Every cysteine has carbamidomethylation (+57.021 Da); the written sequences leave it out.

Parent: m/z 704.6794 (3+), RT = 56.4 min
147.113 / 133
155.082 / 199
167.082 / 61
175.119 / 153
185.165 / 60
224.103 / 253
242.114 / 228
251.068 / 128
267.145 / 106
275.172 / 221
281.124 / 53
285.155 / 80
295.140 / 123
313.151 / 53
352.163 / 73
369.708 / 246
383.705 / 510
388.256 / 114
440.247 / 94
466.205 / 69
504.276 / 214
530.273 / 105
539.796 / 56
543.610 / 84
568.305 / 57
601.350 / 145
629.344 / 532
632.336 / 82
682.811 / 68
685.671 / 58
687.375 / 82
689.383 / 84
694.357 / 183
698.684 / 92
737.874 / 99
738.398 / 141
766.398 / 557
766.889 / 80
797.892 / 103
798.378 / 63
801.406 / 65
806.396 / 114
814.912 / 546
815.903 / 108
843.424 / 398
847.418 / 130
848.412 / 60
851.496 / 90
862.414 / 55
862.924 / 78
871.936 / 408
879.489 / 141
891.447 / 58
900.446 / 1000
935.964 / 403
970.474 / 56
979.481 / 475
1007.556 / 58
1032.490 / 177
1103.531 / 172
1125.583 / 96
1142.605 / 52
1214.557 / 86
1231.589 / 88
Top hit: GPSAGGGPGSGTSPQVEWTARR - confident, 99%
PTMs: none | Monoisotopic mass: 2111.0144 Da | Share of listed intensity explained: 51% | Organism: Homo sapiens | Measured neutral mass: 2111.016 Da
Interpreted peaks:
147.113 / 133 (n/a)
155.082 / 199 (b2+)
167.082 / 61 (n/a)
175.119 / 153 (y1+)
185.165 / 60 (n/a)
224.103 / 253 (b3-H2O+)
242.114 / 228 (b3+)
251.068 / 128 (n/a)
267.145 / 106 (n/a)
275.172 / 221 (n/a)
281.124 / 53 (n/a)
285.155 / 80 (a4+)
295.140 / 123 (b4-H2O+)
313.151 / 53 (b4+)
352.163 / 73 (b5-H2O+)
369.708 / 246 (n/a)
383.705 / 510 (n/a)
388.256 / 114 (n/a)
440.247 / 94 (n/a)
466.205 / 69 (b7-H2O+)
504.276 / 214 (n/a)
530.273 / 105 (n/a)
539.796 / 56 (n/a)
543.610 / 84 (n/a)
568.305 / 57 (n/a)
601.350 / 145 (n/a)
629.344 / 532 (n/a)
632.336 / 82 (n/a)
682.811 / 68 (n/a)
685.671 / 58 (y21+++)
687.375 / 82 (n/a)
689.383 / 84 (y5+)
694.357 / 183 (y12++)
698.684 / 92 (prec-H2O+++)
737.874 / 99 (y13++)
738.398 / 141 (n/a)
766.398 / 557 (n/a)
766.889 / 80 (n/a)
797.892 / 103 (n/a)
798.378 / 63 (n/a)
801.406 / 65 (y6-NH3+)
806.396 / 114 (y15-NH3++)
814.912 / 546 (y15++)
815.903 / 108 (n/a)
843.424 / 398 (y16++)
847.418 / 130 (n/a)
848.412 / 60 (n/a)
851.496 / 90 (n/a)
862.414 / 55 (n/a)
862.924 / 78 (y17-H2O++)
871.936 / 408 (y17++)
879.489 / 141 (n/a)
891.447 / 58 (y18-H2O++)
900.446 / 1000 (y18++)
935.964 / 403 (y19++)
970.474 / 56 (y20-H2O++)
979.481 / 475 (y20++)
1007.556 / 58 (n/a)
1032.490 / 177 (n/a)
1103.531 / 172 (n/a)
1125.583 / 96 (y9-NH3+)
1142.605 / 52 (y9+)
1214.557 / 86 (n/a)
1231.589 / 88 (n/a)

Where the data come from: The origin of the sample is Homo sapiens. Enzymatic digestion was performed using trypsin. The technique used to fragment the peptides was HCD.